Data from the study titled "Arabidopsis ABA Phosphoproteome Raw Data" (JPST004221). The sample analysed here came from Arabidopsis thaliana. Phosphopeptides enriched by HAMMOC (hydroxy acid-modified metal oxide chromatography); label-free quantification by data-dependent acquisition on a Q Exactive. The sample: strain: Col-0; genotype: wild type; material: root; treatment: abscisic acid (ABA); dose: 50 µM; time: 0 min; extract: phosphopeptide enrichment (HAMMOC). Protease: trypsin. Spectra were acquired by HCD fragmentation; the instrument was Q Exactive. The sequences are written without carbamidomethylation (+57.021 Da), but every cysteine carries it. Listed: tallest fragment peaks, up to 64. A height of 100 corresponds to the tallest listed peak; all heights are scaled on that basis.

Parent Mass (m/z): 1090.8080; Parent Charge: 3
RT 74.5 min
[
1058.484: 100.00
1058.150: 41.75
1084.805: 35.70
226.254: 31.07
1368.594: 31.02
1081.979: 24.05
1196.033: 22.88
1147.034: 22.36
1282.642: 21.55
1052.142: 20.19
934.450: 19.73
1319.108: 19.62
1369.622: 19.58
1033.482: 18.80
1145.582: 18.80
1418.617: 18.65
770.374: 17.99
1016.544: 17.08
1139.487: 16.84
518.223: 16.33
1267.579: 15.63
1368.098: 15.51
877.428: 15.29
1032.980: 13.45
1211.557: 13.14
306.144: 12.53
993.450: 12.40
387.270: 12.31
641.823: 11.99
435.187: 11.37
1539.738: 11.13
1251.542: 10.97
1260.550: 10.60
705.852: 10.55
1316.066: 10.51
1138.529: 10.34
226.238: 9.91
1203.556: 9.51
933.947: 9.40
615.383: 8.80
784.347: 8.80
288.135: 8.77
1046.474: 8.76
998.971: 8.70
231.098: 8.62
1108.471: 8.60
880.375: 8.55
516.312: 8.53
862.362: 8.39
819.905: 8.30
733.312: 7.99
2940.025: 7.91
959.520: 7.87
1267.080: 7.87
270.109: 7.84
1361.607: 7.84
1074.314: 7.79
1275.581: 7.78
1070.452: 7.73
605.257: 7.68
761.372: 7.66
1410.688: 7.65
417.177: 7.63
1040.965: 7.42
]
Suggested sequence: FGTETSQELDS[Phospho]ENNVEQHEGSQEVEVIR - near certain, 99%
Modifications: phosphorylation on S11 | Elemental formula: C131H205N38O58P | Monoisotopic mass: 3269.3998 Da | Mass error: +0.7 ppm | Bonds covered: 18 of 27 | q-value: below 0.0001 | Residues whose order the peaks leave open: F1-T3, S6-Q7, S11-E12, S21-E23, V26-R28
Assigned peaks:
387.270,y3
516.312,y4
615.383,y5
959.520,y8
1016.544,y9
1145.582,y10
1282.642,y11
641.823,y11^2
1410.688,y12
705.852,y12^2
1539.738,y13
770.374,y13^2
819.905,y14^2
933.947,y16^2
1081.979,y18^2
1139.487,y19^2
1196.033,y20^2
1260.550,y21^2
1368.098,y23^2
1418.617,y24^2
306.144,b3
435.187,b4
880.375,b8
993.450,b9
1108.471,b10
761.372,y13-18^2
1032.980,y18-98^2
1147.034,y20-98^2
1211.557,y21-98^2
1251.542,y21-18^2
1275.581,y22-98^2
1316.066,y22-17^2
1319.108,y23-98^2
1369.622,y24-98^2
288.135,b3-18
417.177,b4-18
518.223,b5-18
605.257,b6-18
733.312,b7-18
862.362,b8-18
1058.150,p-98^3
1084.805,p-18^3
231.098,internal-TE
934.450,y16^2 iso1
1033.482,y18-98^2 iso1
1058.484,p-98^3 iso1
1368.594,y23^2 iso1